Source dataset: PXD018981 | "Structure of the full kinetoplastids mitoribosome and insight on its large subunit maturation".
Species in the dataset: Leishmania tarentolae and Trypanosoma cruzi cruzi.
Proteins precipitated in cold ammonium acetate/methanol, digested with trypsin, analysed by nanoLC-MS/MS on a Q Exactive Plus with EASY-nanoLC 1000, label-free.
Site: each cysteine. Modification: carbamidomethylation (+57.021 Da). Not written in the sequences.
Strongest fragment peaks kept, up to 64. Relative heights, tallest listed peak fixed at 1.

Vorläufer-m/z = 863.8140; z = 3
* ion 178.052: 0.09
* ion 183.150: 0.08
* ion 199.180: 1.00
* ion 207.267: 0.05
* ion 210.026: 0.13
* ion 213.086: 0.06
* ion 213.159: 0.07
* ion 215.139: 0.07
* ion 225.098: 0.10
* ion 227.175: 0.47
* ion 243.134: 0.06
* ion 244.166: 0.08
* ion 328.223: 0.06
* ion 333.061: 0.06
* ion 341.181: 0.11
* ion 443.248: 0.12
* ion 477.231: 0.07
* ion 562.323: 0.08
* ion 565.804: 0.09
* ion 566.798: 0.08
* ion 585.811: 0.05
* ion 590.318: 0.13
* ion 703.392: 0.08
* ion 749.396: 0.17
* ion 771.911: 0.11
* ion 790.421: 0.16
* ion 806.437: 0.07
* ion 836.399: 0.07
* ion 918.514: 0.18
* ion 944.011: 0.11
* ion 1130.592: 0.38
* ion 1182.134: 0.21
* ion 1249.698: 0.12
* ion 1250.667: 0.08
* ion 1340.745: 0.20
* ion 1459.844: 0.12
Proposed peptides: no peptide assigned
Neutral mass: 2588.420 Da